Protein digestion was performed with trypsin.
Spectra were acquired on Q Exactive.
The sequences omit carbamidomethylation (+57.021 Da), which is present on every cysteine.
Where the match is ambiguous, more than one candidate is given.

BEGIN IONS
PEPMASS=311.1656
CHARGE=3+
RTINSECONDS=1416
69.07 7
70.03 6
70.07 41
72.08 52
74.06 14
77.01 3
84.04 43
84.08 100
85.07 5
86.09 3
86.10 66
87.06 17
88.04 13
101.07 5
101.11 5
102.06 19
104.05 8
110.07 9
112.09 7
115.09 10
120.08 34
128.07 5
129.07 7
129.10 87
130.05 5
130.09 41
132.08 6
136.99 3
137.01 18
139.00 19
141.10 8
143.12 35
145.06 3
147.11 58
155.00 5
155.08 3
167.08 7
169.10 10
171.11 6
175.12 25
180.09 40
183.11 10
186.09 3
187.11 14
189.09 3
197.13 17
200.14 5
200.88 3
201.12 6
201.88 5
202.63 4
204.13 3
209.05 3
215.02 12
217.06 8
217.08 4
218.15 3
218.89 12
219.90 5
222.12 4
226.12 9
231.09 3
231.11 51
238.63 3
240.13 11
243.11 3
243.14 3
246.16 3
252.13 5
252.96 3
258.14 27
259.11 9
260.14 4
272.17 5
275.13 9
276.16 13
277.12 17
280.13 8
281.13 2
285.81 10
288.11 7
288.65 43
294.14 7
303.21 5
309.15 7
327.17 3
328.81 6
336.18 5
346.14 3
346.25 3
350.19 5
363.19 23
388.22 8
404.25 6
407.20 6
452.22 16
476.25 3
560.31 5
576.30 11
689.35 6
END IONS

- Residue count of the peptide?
  8 amino acid residues.

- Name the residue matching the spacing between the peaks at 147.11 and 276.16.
  The step is 129.05; glutamate (E) has residue mass 129.04 and matches it.

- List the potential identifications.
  {"NQIGDKEK": 0.99}

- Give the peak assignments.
  74.06 = y1^2 | 84.04 = imm. E-H2O | 84.08 = imm. K-NH3 | 86.10 = imm. L/I | 87.06 = a1 | 88.04 = imm. D | 101.07 = imm. Q | 101.11 = imm. K | 102.06 = imm. E | 129.10 = y1-H2O | 130.09 = y1-NH3 | 147.11 = y1 | 202.63 = y3^2 | 243.11 = b2 | 258.14 = y2-H2O | 260.14 = y4^2 | 276.16 = y2 | 288.65 = y5^2 | 404.25 = y3 | 576.30 = y5